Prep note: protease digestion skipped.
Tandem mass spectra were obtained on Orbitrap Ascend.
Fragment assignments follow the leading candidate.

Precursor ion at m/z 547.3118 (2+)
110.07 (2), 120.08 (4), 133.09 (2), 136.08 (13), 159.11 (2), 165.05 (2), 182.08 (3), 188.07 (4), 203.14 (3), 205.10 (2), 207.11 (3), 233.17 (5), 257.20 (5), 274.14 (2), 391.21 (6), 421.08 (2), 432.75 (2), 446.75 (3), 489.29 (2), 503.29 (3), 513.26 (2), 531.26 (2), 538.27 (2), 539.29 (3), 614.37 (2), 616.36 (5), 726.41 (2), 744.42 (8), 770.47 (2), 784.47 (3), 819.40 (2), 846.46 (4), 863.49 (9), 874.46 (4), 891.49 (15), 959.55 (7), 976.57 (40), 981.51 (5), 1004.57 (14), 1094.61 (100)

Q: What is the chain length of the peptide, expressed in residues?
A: The peptide is 9 residues long.

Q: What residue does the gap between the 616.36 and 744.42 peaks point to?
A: The difference is 128.06, which corresponds to glutamine (Q), residue mass 128.06.

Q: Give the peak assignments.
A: 203.14 = y2, 391.21 = b3, 616.36 = b5, 744.42 = b6, 891.49 = b7, 1004.57 = b8, 726.41 = b6-H2O, 874.46 = b7-NH3, 207.11 = a2, 863.49 = a7, 976.57 = a8, 614.37 = PKQFI internal, 120.08 = imm(F), 136.08 = imm(Y)

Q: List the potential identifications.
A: YARPKQFIA (firm)

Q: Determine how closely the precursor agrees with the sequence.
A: Against the calculated m/z of 547.3113, the error is +0.9 ppm.

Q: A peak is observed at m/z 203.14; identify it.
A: mz=203.14; ion=y2; description=the last 2 residues (IA), charge 1+

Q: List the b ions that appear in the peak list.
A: b3, b5, b6, b7 and b8.